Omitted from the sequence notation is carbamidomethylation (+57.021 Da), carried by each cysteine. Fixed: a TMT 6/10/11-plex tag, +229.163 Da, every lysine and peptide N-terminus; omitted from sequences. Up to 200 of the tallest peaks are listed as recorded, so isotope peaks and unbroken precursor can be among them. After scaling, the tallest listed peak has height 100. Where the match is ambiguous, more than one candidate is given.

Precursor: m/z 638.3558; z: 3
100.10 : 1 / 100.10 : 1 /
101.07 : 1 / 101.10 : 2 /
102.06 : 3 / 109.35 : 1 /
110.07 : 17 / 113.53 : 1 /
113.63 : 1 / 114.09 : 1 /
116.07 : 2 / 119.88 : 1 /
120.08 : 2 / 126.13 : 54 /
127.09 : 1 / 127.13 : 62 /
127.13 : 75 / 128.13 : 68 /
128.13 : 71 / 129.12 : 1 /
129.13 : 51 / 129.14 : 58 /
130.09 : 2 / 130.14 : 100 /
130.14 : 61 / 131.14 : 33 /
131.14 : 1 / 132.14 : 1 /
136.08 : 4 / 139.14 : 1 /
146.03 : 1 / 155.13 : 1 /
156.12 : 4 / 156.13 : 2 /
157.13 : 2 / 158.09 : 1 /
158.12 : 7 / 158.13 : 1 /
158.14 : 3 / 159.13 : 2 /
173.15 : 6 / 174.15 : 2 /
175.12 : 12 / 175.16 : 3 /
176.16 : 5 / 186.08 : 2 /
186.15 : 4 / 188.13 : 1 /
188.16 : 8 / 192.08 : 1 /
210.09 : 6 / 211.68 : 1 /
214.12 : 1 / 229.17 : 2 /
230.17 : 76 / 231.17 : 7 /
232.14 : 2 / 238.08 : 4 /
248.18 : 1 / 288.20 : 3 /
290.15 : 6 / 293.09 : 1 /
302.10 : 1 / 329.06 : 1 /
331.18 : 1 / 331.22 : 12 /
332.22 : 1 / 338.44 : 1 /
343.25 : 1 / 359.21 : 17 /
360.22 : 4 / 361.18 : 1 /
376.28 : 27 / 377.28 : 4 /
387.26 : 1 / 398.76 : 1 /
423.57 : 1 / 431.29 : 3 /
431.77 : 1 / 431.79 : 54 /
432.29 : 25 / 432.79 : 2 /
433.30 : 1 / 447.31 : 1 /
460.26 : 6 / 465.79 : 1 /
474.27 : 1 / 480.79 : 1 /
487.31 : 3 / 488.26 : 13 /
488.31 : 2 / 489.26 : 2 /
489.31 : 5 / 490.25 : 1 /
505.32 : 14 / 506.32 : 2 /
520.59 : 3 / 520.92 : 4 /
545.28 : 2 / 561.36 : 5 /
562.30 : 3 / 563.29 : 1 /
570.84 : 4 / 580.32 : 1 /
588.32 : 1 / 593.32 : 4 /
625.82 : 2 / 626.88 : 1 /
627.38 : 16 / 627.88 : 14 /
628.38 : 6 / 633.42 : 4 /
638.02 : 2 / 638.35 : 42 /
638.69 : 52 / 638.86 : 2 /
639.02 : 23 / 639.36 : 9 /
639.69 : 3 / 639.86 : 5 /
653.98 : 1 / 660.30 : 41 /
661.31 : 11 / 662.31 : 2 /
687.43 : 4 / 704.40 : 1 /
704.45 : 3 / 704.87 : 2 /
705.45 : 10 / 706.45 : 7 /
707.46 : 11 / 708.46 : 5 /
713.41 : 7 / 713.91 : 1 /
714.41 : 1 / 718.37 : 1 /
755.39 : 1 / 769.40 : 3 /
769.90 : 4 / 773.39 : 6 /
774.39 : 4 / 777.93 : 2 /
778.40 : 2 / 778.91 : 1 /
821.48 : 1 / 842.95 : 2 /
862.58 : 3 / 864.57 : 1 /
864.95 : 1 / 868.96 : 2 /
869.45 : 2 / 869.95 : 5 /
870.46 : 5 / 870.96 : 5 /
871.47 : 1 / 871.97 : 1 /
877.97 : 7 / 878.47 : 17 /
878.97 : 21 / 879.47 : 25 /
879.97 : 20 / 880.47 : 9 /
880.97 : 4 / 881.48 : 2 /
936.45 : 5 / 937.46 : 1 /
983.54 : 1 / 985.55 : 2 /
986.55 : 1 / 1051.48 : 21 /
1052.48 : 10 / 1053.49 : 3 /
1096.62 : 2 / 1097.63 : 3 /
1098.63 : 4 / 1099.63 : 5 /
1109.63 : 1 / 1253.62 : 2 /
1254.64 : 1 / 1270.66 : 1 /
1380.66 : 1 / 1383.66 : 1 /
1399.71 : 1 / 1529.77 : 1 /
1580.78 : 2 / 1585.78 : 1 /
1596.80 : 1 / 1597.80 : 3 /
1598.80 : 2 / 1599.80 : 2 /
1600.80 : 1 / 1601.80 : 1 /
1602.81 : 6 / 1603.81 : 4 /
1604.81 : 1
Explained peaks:
- 376.28: y1
- 505.32: y2
- 862.58: y3
- 431.79: y3(2+)
- 489.31: y4(2+)
- 570.84: y5(2+)
- 627.38: y6(2+)
- 713.41: y8(2+)
- 777.93: y9(2+)
- 359.21: b1
- 488.26: b2
- 545.28: b3
- 660.30: b4
- 773.39: b5
- 936.45: b6
- 1051.48: b7
- 704.87: b8(2+)
- 769.40: b9(2+)
- 487.31: y2-H2O
- 480.79: y4-NH3(2+)
- 704.40: y8-H2O(2+)
- 331.22: a1
- 460.26: a2
- 638.35: p(3+)
- 302.10: int EGD
- 102.06: E immonium
- 136.08: Y immonium
- 230.17: whole tag
- 126.13: tag reporter
- 127.13: tag reporter
- 127.13: tag reporter
- 128.13: tag reporter
- 128.13: tag reporter
- 129.12: tag reporter
- 129.13: tag reporter
- 129.14: tag reporter
- 130.14: tag reporter
- 130.14: tag reporter
- 131.14: tag reporter
- 131.14: tag reporter
- 132.14: tag reporter iso1
- 231.17: whole tag iso1
- 332.22: a1 iso1
- 360.22: b1 iso1
- 377.28: y1 iso1
- 432.29: y3(2+) iso1
- 432.79: y3(2+) iso2
- 433.30: y3(2+) iso3
- 488.31: y2-H2O iso1
- 489.26: b2 iso1
- 506.32: y2 iso1
- 627.88: y6(2+) iso1
- 628.38: y6(2+) iso2
- 638.69: p(3+) iso1
- 639.02: p(3+) iso2
- 639.36: p(3+) iso3
- 661.31: b4 iso1
- 662.31: b4 iso2
- 713.91: y8(2+) iso1
- 714.41: y8(2+) iso2
- 769.90: b9(2+) iso1
- 774.39: b5 iso1
- 937.46: b6 iso1
- 1052.48: b7 iso1
- 1053.49: b7 iso2
Rank 1: EEGDLYDKEK
Est. probability: 0.99
Next best: -
Bonds covered: 9 of 9
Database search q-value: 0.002
Species: Mus musculus
Measured neutral mass: 1912.046 Da

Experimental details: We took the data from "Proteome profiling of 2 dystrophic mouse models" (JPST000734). The biological material was derived from Mus musculus. The peptides result from digestion with trypsin. The measurements used Q Exactive as the mass spectrometer and HCD for fragmentation.